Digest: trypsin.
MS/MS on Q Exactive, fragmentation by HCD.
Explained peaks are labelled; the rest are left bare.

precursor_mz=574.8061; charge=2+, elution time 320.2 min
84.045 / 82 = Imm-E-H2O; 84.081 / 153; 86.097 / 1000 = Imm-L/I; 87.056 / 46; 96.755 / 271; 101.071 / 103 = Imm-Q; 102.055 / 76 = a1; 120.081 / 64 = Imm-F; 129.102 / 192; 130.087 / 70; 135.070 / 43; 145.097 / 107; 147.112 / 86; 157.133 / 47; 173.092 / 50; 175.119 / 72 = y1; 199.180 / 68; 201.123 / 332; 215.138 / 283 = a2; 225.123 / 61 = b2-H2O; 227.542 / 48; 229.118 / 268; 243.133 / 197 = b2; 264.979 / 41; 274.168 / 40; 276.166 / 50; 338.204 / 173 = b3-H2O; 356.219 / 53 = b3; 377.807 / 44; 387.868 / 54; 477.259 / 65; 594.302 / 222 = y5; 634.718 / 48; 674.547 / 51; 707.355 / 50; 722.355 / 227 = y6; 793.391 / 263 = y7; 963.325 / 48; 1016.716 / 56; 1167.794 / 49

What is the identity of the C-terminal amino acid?
It is arginine (R).

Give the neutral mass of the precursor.
The m/z less the proton mass (1.00728), all multiplied by 2, is 1147.598 Da.

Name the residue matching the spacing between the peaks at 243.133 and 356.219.
Gap: 113.086 | Match: leucine or isoleucine (L/I) | Residue mass: 113.084

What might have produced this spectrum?
ELLAQGFSQR
Confidence in the match: very strong, 99%

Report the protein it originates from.
Eukaryotic translation initiation factor 3 subunit C (TRIADDRAFT_57236, B3RYW2, Trichoplax adhaerens), residues 607 to 616.

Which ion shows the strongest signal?
What appears at m/z 86.097 is Imm-L/I, namely the immonium ion of leucine or isoleucine.